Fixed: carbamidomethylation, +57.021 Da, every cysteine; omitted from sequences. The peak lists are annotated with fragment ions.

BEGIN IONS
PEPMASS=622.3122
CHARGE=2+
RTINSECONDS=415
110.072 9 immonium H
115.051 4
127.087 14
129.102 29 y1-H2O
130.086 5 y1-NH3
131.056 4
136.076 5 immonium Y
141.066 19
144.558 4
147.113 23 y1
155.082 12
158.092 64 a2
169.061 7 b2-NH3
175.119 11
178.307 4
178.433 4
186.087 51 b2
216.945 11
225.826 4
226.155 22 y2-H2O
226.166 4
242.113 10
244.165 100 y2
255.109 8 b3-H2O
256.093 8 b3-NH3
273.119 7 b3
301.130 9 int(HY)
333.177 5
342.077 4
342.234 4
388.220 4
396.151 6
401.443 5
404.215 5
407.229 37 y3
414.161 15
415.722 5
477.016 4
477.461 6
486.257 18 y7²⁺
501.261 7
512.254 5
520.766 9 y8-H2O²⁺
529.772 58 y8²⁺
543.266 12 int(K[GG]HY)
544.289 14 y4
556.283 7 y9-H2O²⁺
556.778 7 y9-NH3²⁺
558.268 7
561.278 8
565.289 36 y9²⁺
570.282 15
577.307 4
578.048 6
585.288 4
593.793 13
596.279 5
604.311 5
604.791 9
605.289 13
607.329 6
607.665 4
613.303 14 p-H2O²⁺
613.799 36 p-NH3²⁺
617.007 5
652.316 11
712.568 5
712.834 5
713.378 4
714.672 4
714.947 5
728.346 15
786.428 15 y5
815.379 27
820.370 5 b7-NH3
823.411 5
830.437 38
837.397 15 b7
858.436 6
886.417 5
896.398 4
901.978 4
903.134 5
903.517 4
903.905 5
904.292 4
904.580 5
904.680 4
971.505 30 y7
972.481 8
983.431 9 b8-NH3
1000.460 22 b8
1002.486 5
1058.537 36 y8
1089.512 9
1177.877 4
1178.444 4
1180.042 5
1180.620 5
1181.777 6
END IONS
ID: NASGQK[GG]HYPK, 99%
Modifications: a diglycine remnant of ubiquitin on K6
Formula: C53H82N18O17
Matched intensity: 59%
Bond coverage: 8 of 9
From protein: Delta 12 fatty acid desaturase (A0A0F7STI1)
Organism: Phaffia rhodozyma
Neutral mass: 1242.610 Da

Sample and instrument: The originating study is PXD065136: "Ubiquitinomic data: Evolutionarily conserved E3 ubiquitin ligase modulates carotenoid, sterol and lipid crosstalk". Species of origin: Phaffia rhodozyma. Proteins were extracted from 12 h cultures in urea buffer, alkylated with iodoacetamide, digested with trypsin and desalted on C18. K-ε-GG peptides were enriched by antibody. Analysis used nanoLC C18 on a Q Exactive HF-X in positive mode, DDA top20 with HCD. Experimental condition: strain: CBS 6938; genotype: wild type; material: cells; time: 12 h culture; extract: K-ε-GG ubiquitin remnant peptide enrichment. Protease used: trypsin. The spectra come from Q Exactive HF-X, and fragmentation was by HCD.